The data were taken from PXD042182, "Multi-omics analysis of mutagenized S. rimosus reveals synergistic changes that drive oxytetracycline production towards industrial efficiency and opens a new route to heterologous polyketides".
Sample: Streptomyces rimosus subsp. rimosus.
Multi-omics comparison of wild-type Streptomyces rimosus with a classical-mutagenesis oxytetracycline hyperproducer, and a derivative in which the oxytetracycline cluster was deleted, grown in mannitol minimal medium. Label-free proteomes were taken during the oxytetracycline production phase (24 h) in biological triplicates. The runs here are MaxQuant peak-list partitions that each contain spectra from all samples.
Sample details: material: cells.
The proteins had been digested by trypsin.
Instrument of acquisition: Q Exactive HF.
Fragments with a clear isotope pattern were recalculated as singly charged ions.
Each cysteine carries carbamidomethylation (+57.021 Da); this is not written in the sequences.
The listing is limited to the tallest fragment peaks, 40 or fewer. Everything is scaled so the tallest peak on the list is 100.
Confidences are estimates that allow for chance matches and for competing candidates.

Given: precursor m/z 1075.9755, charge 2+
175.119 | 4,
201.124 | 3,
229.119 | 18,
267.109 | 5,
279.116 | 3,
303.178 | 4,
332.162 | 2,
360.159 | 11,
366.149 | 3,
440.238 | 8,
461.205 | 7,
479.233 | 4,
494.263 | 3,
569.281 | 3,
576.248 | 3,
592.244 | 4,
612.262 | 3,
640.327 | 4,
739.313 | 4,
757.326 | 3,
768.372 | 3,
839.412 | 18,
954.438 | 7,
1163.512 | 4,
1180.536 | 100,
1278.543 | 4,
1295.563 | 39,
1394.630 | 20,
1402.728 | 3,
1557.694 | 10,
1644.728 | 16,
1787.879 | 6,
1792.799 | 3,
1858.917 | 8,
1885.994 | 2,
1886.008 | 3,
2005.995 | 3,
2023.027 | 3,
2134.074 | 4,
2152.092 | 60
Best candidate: VEMFSYVDPEDAQAEHQR
Est. probability: 99%
PTMs: none
Molecular formula: C92H135N25O33S
Mass error: -0.5 ppm
Bond coverage: 14 of 17
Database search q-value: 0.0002
Protein: Serine--tRNA ligase (serS, A0ABY3Z2B6)
Taxon: Streptomyces rimosus
Observed mass: 2149.936 Da
Ions assigned:
| m/z | ion |
|---|---|
| 1180.536 | y10 |
| 1295.563 | y11 |
| 1394.630 | y12 |
| 839.412 | y7 |
| 229.119 | b2 |
| 1644.728 | y14 |
| 360.159 | b3 |
| 1557.694 | y13 |
| 440.238 | y3 |
| 954.438 | y8 |
| 267.109 | internal-EH |
| 1163.512 | y10-NH3 |
| 175.119 | y1 |
| 739.313 | b6-H2O |
| 1278.543 | y11-NH3 |
| 303.178 | y2 |
| 757.326 | b6 |
| 201.124 | a2 |
| 569.281 | y4 |
| 366.149 | internal-MFS |
| 768.372 | y6 |
| 279.116 | internal-MF |
| 576.248 | b5-H2O |
| 612.262 | internal-PEDAQA |
| 332.162 | a3 |